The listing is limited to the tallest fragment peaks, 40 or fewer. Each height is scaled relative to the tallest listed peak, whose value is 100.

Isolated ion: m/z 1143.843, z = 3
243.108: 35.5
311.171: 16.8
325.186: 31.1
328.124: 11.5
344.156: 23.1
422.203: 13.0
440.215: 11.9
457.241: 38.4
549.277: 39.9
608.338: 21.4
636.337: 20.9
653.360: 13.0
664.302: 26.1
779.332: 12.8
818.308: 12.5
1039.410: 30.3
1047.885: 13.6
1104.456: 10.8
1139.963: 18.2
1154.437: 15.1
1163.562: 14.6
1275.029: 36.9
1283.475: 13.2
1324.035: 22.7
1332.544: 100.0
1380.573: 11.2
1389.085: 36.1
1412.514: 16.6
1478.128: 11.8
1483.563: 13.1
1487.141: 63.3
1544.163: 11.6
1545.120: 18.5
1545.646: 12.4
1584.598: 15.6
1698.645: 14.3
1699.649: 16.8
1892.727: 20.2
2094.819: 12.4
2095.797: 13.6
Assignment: ITQNPVIN[Deamidated]GNVALSDGHNTAEEDMEDDTSWR
Assignment confidence: 98%
Mods: deamidation on N8; Intensity explained: 87%; Backbone bonds with an ion: 19 of 30; Source protein: Ubiquitin carboxyl-terminal hydrolase 7 (USP7, Q93009); Protein positions: 36-66; Protein's organism: Homo sapiens; Order not fixed by the main ion series: I1-Q3, P5-V6, G9-V11, S14-D15, G16-H17, M24-E25, T28-R31
Identified fragments:
m/z 549.277: y4
m/z 664.302: y5
m/z 779.332: y6
m/z 1039.410: y8
m/z 1154.437: y9
m/z 1283.475: y10
m/z 1412.514: y11
m/z 1483.563: y12
m/z 1584.598: y13
m/z 1698.645: y14
m/z 1892.727: y16
m/z 2094.819: y18
m/z 1047.885: y18 2+
m/z 1104.456: y19 2+
m/z 1139.963: y20 2+
m/z 1275.029: y23 2+
m/z 1332.544: y24 2+
m/z 1389.085: y25 2+
m/z 1487.141: y27 2+
m/z 1544.163: y28 2+
m/z 457.241: b4
m/z 653.360: b6
m/z 1324.035: y24-NH3 2+
m/z 1380.573: y25-NH3 2+
m/z 1478.128: y27-H2O 2+
m/z 325.186: b3-H2O
m/z 440.215: b4-NH3
m/z 636.337: b6-NH3
m/z 243.108: int QN
m/z 311.171: int NPV
m/z 344.156: int TQN
m/z 1699.649: y14 isotope

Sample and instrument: Taxon: Homo sapiens. Experimental condition: strain: K562; treatment: none (nuclear proteome); extract: nuclear extract, FASP digest; method: label-free, SAX fractionation; fraction: SAX pH 3. Digestion enzyme: trypsin. Fragmentation = HCD.